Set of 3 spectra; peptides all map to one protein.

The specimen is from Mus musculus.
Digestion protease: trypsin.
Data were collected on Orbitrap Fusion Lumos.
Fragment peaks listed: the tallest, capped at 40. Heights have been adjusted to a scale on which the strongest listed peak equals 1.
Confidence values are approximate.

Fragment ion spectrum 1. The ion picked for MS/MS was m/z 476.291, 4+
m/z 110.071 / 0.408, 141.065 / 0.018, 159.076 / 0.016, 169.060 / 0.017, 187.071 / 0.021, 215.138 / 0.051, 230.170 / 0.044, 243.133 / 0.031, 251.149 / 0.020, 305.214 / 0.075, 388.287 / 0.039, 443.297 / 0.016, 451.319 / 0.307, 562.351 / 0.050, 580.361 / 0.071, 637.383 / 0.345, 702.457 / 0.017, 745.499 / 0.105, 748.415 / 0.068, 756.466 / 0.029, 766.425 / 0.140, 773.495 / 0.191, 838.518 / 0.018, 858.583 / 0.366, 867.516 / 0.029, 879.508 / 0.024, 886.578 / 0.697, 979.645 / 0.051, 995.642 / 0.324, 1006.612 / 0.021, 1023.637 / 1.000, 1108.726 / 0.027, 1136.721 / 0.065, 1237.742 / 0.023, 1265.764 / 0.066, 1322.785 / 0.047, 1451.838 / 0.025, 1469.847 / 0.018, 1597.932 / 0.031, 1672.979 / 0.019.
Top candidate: [TMTpro]-RLQAIHLEGEK[TMTpro] - confident, 99%
Assignments:
  110.071 imm H
  159.076 internal EG-28
  169.060 internal EG-18
  187.071 internal EG
  215.138 internal LE-28
  243.133 internal LE
  251.149 internal IH
  305.214 intact tag
  451.319 y1
  562.351 y2-18
  580.361 y2
  637.383 y3
  702.457 b3
  745.499 a4
  748.415 y4-18
  756.466 b4-17
  766.425 y4
  773.495 b4
  858.583 a5
  879.508 y5
  886.578 b5
  995.642 a6
  1006.612 b6-17
  1023.637 b6
  1108.726 a7
  1136.721 b7
  1265.764 b8
  1322.785 b9
  1451.838 b10

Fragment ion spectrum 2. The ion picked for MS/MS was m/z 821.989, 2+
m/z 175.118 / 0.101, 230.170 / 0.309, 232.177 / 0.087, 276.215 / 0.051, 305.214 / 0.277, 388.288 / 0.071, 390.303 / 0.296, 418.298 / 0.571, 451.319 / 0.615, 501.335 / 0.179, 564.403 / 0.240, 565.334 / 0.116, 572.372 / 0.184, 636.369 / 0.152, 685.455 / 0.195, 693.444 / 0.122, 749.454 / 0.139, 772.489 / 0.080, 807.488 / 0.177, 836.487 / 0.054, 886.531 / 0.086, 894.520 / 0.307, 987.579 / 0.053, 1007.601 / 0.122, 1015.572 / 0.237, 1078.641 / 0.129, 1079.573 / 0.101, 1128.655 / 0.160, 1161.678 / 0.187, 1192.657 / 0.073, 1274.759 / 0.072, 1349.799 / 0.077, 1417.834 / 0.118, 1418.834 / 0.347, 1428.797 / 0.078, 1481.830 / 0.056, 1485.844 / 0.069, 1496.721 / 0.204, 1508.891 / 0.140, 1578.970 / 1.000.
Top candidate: [TMTpro]-LM[Oxidation]ALSNEIK[TMTpro] - confident, 99%
Assignments:
  305.214 intact tag
  390.303 a1
  418.298 b1
  451.319 y1
  501.335 b2-64
  564.403 y2
  565.334 b2
  572.372 b3-64
  636.369 b3
  685.455 b4-64
  693.444 y3
  749.454 b4
  772.489 b5-64
  807.488 y4
  836.487 b5
  886.531 b6-64
  894.520 y5
  1007.601 y6
  1015.572 b7-64
  1078.641 y7
  1079.573 b7
  1128.655 b8-64
  1161.678 y8-64
  1192.657 b8

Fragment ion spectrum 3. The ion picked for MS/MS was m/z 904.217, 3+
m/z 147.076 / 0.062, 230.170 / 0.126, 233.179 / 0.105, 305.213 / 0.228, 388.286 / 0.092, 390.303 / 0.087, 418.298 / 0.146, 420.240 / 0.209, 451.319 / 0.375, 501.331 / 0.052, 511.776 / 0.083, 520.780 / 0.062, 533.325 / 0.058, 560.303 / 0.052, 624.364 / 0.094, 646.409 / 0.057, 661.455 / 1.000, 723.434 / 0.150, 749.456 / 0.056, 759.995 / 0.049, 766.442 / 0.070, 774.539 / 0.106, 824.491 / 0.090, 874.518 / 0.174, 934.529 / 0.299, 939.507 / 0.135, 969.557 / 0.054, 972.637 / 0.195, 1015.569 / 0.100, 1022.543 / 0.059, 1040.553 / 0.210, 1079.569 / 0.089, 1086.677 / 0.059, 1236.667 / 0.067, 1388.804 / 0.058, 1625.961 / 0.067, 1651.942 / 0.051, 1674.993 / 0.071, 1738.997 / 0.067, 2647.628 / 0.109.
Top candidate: [TMTpro]-LM[Oxidation]ALSNEIK[TMTpro]NPTIPLK[TMTpro] - confident, 99%
Assignments:
  305.213 intact tag
  390.303 a1
  418.298 b1
  451.319 y1
  501.331 b2-64
  661.455 y3
  749.456 b4
  759.995 y8^2+
  774.539 y4
  972.637 y6
  1015.569 b7-64
  1079.569 b7
  1086.677 y7
  1674.993 b10-64
  1738.997 b10

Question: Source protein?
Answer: Myomesin 2 (Myom2, Q14BI5).

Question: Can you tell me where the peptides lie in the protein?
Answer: RLQAIHLEGEK (485-495), LMALSNEIK (1004-1012), LMALSNEIKNPTIPLK (1004-1019).

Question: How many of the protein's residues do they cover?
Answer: The sequence coverage is 27 of 1463 residues, equal to 2%.